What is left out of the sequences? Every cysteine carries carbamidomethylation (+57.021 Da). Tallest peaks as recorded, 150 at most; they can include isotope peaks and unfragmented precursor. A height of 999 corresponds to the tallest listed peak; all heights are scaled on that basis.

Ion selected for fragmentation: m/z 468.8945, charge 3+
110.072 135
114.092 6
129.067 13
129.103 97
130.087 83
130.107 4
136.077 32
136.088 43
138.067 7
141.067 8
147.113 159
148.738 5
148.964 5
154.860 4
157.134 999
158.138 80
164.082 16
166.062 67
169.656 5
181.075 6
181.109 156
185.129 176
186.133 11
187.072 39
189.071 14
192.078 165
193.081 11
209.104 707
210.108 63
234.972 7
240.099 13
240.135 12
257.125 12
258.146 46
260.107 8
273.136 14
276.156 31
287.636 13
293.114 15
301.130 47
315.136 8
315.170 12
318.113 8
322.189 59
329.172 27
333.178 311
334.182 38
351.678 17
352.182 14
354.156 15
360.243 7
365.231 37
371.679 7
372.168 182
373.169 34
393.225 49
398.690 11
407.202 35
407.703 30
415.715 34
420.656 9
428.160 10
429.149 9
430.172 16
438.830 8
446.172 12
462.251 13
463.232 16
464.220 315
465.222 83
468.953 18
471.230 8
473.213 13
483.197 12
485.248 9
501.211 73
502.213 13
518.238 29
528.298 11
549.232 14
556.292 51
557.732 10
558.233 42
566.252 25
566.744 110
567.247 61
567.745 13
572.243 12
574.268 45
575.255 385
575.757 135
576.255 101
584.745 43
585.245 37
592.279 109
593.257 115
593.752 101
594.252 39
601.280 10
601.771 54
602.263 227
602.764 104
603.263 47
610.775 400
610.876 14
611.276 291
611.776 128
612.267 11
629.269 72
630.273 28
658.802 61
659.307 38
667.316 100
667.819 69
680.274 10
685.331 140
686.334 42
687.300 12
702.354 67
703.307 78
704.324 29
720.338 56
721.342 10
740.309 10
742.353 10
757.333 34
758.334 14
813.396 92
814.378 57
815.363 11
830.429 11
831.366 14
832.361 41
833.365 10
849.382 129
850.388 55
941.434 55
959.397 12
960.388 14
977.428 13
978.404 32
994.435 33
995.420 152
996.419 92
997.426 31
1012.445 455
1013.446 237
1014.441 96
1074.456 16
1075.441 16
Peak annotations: a2 (157.13); internal-AH (209.10); y8 (1012.45); y10^2 (610.78); y9^2 (575.26); y4 (464.22); y3 (333.18); y10^2 13C (611.28); y8 13C (1013.45); y10-NH3^2 (602.26); internal-AHY (372.17); b2 (185.13); y1 (147.11); internal-AH-CO (181.11); y8-NH3 (995.42); b6 (685.33); y9^2 13C (575.76); immonium H (110.07); y7 (849.38); y10^2 13C2 (611.78); y9-NH3^2 (566.74); y5 (592.28); y10-NH3^2 13C (602.76); y9^2 13C2 (576.26); y11^2 (667.32); y1-H2O (129.10); y8 13C2 (1014.44); y8-NH3 13C (996.42); b7 (813.40); y4 13C (465.22); y1-NH3 (130.09); a2 13C (158.14); y6-NH3 (703.31); internal-AHYE (501.21); y11^2 13C (667.82); internal-AH 13C (210.11); y9-NH3^2 13C (567.25); y11-NH3^2 (658.80); internal-IAH (322.19); y6 (720.34); y7 13C (850.39); y10-H2O^2 (601.77); b5 (556.29); b4 (393.23); internal-HY (301.13); y10-NH3^2 13C2 (603.26); y2-H2O (258.15); internal-HYEQ (558.23); b6 13C (686.33); y7-NH3 (832.36); internal-GQ[+0.9840] (187.07); y11-NH3^2 13C (659.31); y3 13C (334.18); a4 (365.23); b7^2 (407.20); internal-AHY 13C (373.17); y8-H2O (994.44); immonium Y (136.08); y8-NH3 13C2 (997.43); y2 (276.16); b7^2 13C (407.70); y9-H2O^2 (566.25); internal-HYE (430.17); internal-YE (293.11); y7-H2O (831.37); internal-MG (189.07); internal-YEQQ (549.23); internal-HY-CO (273.14); internal-AHYE 13C (502.21); y9-NH3^2 13C2 (567.75); internal-QQ (257.13); internal-QMGQ[+0.9840] (446.17); y3-H2O (315.17); a5 (528.30); b7-NH3^2 (398.69); b2 13C (186.13); y7-NH3 13C (833.37); y6 13C (721.34); internal-MGQ[+0.9840] (318.11); b8^2 (471.23); internal-QM (260.11); y1-H2O 13C (130.11)
Plausible peptides:
- AIAHYEQQMGQ[+0.9840]K (0.99)
Mass error: +8.0 ppm
Intensity explained: 84%
Observed mass: 1403.662 Da
Residues the ladder does not order: none

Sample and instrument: This one is from Homo sapiens. Proteolytic enzyme: trypsin. Method used for fragmentation: HCD.